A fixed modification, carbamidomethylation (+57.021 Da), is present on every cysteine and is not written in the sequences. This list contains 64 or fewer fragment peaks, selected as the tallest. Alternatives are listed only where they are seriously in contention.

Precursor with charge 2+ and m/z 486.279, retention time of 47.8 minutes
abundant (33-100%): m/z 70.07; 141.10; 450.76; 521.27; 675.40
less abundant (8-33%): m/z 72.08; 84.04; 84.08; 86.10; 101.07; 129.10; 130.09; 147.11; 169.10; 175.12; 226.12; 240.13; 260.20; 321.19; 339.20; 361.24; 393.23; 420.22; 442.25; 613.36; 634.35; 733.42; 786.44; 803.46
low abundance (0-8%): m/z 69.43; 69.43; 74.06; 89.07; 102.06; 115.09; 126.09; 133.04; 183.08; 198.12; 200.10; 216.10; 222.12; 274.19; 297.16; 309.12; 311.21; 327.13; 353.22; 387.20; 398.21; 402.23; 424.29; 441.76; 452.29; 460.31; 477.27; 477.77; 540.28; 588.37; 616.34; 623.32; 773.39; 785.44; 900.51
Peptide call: APQSQVTLK
Estimated confidence: almost certain
Lower-ranked matches: none close
Mods: none
Formula: C42H74N12O14
Calculated mass: 970.5447 Da
Organism: Mus musculus
Precursor neutral mass: 970.543 Da
Matched peaks: 450.76 = y8^2+, 70.07 = Imm-P, 675.40 = y6, 141.10 = a2, 803.46 = y7, 129.10 = y1-18, 147.11 = y1, 86.10 = Imm-L/I, 101.07 = Imm-Q, 169.10 = b2, 442.25 = y8-17^2+, 226.12 = internal-PQ, 84.08 = Imm-K-17, 84.04 = Imm-Q-17, 786.44 = y7-17, 361.24 = y3, 72.08 = Imm-V, 130.09 = y1-17, 393.23 = y7-18^2+, 260.20 = y2, 441.76 = y8-18^2+, 460.31 = y4, 198.12 = internal-PQ-28, 588.37 = y5, 900.51 = y8, 540.28 = internal-PQSQV, 785.44 = y7-18, 297.16 = b3, 477.27 = parent-18^2+, 74.06 = Imm-T, 216.10 = internal-QS, 402.23 = y7^2+

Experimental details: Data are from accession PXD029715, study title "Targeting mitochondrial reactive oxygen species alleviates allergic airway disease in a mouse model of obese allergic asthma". Species in the dataset: Bos taurus and Mus musculus. Conditions of this sample: material: lung tissue; extract: DCP-Bio1 pull-down of cysteine-sulfenylated proteins. The digestion used trypsin. Run on Q Exactive Plus.